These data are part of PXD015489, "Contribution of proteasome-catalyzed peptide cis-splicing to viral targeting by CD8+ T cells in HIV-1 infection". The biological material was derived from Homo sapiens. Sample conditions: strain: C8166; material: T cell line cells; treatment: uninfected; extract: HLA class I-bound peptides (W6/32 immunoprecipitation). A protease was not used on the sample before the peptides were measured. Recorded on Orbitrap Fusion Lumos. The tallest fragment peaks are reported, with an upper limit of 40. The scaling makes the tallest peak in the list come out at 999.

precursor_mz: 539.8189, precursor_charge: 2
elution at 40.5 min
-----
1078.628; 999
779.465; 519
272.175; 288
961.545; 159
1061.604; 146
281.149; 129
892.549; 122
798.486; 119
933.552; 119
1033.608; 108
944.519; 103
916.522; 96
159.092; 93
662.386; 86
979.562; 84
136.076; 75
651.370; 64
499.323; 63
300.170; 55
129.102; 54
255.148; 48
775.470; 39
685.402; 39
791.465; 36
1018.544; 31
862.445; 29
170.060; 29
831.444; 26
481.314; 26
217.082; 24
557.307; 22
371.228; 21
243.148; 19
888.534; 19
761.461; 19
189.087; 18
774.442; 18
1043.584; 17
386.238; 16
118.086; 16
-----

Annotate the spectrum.
1078.63 p, 779.47 y6, 272.18 a2, 961.55 b7, 281.15 y2, 892.55 y7, 798.49 b6, 933.55 a7, 944.52 b7-NH3, 159.09 immonium W, 136.08 immonium Y, 651.37 y5, 499.32 internal IKEK, 300.17 b2, 685.40 b5, 557.31 b4, 371.23 internal IKE, 761.46 y6-H2O, 386.24 internal KEK, 118.09 y1

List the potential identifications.
WIKEKIYV (prob. 99%)

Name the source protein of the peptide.
Enhancer of rudimentary homolog (ERH, P84090), residues 86 to 93.

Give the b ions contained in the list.
b2, b4, b5, b6 and b7.